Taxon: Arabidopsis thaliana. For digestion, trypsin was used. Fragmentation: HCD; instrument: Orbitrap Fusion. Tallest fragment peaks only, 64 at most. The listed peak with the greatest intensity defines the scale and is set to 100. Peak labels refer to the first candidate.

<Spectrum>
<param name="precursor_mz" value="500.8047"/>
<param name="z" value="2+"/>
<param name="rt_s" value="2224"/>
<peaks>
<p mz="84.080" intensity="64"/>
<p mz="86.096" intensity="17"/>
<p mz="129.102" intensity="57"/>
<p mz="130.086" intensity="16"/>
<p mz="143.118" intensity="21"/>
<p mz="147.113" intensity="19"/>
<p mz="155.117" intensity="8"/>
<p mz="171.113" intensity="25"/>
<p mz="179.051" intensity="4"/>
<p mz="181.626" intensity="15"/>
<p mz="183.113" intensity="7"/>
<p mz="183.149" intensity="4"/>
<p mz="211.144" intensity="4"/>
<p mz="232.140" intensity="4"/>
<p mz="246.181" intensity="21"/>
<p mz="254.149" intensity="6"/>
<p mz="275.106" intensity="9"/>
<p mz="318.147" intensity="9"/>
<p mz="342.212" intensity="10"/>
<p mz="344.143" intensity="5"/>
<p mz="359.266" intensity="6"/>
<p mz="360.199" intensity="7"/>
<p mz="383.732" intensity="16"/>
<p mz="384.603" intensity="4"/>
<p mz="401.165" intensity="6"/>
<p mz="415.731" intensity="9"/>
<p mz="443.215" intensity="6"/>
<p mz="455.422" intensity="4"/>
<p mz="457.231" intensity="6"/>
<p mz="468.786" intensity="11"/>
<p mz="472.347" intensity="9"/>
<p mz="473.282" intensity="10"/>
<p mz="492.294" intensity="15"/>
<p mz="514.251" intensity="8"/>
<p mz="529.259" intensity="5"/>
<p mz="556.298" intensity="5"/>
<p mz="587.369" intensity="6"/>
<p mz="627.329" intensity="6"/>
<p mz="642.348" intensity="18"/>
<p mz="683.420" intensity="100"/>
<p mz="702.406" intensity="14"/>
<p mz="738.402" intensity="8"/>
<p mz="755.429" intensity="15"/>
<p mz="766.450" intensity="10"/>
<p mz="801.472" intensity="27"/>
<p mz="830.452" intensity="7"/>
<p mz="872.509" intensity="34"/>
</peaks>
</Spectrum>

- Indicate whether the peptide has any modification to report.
  No modifications to list.

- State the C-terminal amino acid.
  That is lysine (K).

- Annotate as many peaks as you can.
  147.113: y_1; 246.181: y_2; 359.266: y_3; 472.347: y_4; 702.406: y_6; 801.472: y_7; 872.509: y_8; 529.259: b_5; 642.348: b_6; 755.429: b_7; 129.102: y_1-H2O; 130.086: y_1-NH3; 183.113: b_2-NH3; 738.402: b_7-NH3; 492.294: prec-NH3²⁺; 344.143: DDL internal; 401.165: AVDD internal; 443.215: VDDL internal; 457.231: DDLI internal; 84.080: Imm-K-NH3; 86.096: Imm-L/I

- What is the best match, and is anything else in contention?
  KAVDDLIVK [99%]